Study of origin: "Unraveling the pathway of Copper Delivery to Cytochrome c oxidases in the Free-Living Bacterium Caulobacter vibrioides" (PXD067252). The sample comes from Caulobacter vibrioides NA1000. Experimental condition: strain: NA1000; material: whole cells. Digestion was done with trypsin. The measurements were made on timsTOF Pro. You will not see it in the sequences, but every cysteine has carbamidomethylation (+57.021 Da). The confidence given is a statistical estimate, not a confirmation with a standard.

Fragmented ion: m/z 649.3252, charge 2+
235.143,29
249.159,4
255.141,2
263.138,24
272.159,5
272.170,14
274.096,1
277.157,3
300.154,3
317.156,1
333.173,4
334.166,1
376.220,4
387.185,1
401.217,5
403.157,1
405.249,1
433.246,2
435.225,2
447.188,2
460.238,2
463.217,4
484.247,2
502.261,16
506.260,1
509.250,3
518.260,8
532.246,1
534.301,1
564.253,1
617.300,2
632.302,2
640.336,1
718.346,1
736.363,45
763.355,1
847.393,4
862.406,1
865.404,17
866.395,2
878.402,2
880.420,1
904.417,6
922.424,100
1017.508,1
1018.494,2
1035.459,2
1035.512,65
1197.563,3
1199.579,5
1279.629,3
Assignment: VYLGESFTEPR (firm)
Modified residues: none
Chemical formula: C59H88N14O19
Monoisotopic mass: 1296.6350 Da
Matched intensity: 89%
Bonds covered: 7 of 10
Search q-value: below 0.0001
Labelled peaks:
* 272.170 = y2
* 401.217 = y3
* 502.261 = y4
* 736.363 = y6
* 865.404 = y7
* 922.424 = y8
* 1035.512 = y9
* 518.260 = y9²⁺
* 263.138 = b2
* 376.220 = b3
* 433.246 = b4
* 255.141 = y2-NH3
* 484.247 = y4-H2O
* 632.302 = y5-NH3
* 718.346 = y6-H2O
* 847.393 = y7-H2O
* 904.417 = y8-H2O
* 1017.508 = y9-H2O
* 1018.494 = y9-NH3
* 509.250 = y9-H2O²⁺
* 235.143 = a2
* 405.249 = a4
* 249.159 = internal-YL-CO
* 277.157 = internal-YL
* 300.154 = internal-LGE
* 387.185 = internal-LGES
* 463.217 = internal-YLGE